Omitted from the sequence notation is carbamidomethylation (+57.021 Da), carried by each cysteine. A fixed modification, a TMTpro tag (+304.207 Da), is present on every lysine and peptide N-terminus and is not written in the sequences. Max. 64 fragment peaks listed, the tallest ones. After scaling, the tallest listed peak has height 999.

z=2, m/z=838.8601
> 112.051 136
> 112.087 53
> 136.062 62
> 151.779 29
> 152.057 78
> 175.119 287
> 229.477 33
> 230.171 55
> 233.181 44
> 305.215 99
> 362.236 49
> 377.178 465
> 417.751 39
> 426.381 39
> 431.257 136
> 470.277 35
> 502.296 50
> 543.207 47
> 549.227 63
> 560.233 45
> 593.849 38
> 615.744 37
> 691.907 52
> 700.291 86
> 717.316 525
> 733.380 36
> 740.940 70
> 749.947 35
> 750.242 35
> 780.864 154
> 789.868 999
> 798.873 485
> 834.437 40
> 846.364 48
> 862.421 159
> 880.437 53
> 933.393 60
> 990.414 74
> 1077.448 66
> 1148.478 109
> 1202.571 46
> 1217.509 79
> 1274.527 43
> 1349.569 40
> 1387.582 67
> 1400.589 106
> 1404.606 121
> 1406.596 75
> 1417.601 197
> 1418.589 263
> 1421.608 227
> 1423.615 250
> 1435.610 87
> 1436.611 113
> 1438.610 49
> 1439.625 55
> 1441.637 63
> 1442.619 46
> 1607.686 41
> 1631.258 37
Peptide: GS[+79.9663]ASGSEPAGDSDR (almost certain, 99%)
PTMs: phosphorylation on S2
Precursor error: +2.7 ppm
Intensity explained: 51%
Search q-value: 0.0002
Organism: Homo sapiens
Observed mass: 1675.706 Da
Fragment annotation: {"175.12": "y_1", "377.18": "y_3", "549.23": "y_5", "717.32": "y_7", "846.36": "y_8", "933.39": "y_9", "990.41": "y_10", "1077.45": "y_11", "1148.48": "y_12", "362.24": "b_1", "1387.58": "b_12", "700.29": "y_7-NH3", "1217.51": "y_13-H3PO4", "431.26": "b_2-H3PO4", "502.30": "b_3-H3PO4", "733.38": "b_6-H3PO4", "862.42": "b_7-H3PO4", "1202.57": "b_11-H3PO4", "789.87": "parent-H3PO4++", "543.21": "PAGDSD internal", "112.09": "imm(R-NH3)", "305.22": "cleaved tag"}

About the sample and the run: Sample: Homo sapiens. Conditions of this sample: strain: HEC-50B; material: cells; time: 12 days culture; extract: phosphopeptides (Fe-NTA enrichment); mixed conditions: wild type and MAPK14 knockout, 2D monolayer and 3D spheroid; fraction: 1. Cleavage enzyme: trypsin. Spectra were acquired by HCD fragmentation; the instrument was Orbitrap Exploris 480.